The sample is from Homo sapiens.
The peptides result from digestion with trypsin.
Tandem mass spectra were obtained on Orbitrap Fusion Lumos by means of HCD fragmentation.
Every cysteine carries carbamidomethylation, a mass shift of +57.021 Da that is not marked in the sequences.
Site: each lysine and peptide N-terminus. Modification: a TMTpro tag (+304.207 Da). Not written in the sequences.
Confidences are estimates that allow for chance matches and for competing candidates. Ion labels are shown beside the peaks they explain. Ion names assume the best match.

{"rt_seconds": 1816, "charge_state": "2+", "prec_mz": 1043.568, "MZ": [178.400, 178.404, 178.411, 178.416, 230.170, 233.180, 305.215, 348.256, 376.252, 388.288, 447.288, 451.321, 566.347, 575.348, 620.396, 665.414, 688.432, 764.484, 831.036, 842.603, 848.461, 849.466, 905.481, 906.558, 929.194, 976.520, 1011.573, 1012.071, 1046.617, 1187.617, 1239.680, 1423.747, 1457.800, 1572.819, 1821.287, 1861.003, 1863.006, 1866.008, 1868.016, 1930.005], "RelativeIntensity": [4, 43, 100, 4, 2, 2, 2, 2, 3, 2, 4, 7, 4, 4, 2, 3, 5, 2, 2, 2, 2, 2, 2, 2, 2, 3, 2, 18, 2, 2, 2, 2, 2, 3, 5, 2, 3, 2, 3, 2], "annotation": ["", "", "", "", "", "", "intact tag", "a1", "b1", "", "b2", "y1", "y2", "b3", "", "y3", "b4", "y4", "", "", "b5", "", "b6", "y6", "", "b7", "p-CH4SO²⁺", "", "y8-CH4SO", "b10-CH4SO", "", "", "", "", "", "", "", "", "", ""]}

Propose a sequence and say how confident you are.
AAQLCGAGM[Oxidation]AAVVDK (secure, 99%)

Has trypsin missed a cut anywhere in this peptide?
None present.

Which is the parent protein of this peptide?
Hexokinase-1 (HK1, P19367), residues 830 to 844.

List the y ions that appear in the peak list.
y1, y2, y3, y4 and y6.

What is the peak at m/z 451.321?
At m/z 451.321 the ion is y1, which denotes the last residue (K), charge 1+.